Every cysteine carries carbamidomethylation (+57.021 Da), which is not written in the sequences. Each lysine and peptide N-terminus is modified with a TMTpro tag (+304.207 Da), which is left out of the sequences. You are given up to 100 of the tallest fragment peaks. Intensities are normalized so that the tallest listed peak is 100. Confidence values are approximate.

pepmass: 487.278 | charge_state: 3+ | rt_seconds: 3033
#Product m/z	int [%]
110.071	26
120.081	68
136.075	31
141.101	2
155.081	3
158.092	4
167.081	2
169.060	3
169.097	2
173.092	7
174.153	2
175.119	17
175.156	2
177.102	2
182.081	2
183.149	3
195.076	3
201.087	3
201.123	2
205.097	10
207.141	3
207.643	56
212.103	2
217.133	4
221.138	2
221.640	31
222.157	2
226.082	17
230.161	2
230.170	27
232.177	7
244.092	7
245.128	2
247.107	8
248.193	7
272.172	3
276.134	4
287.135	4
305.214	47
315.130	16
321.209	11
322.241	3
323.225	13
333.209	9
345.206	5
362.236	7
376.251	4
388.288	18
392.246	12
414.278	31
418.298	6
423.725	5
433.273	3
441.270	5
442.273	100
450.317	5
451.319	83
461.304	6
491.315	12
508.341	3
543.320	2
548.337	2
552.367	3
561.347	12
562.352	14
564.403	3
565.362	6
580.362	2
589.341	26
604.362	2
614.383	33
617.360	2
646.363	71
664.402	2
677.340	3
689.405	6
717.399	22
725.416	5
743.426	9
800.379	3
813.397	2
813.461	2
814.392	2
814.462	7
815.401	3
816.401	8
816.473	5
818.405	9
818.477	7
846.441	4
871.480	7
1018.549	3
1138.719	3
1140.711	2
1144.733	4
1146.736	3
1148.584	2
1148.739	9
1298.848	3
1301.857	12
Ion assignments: 451.319 y1 +K; 614.383 y2 +Y; 743.426 y3 +E; 814.462 y4 +A; 871.480 y5 +G; 1018.549 y6 +F; 442.273 b1 +H; 221.640 b1^2; 589.341 b2 +F; 646.363 b3 +G; 717.399 b4 +A; 846.441 b5 +E; 423.725 b5^2; 725.416 y3-H2O; 414.278 a1; 561.347 a2; 689.405 a4; 173.092 internal AE-CO; 177.102 internal FG-CO; 201.087 internal AE; 205.097 internal FG; 276.134 internal FGA; 110.071 immonium H; 120.081 immonium F; 136.075 immonium Y; 305.214 tag ion
Hits:
* HFGAEYK (0.99)
Modifications: only the fixed ones | Molecular formula: C56[13C]14H104N12[15N]4O17 | Monoisotopic mass: 1458.8116 Da | Share of listed intensity explained: 59% | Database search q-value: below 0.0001 | Protein: Thymidylate synthase (Tyms, P07607) | Taxon: Mus musculus | Observed mass: 1458.812 Da | Residues the ladder does not order: none

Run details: The origin of the sample is Mus musculus. Recorded for this sample: material: chondrocytes; extract: total protein (unenriched); fraction: 09. The protease used was trypsin. The instrument used was Orbitrap Fusion Lumos.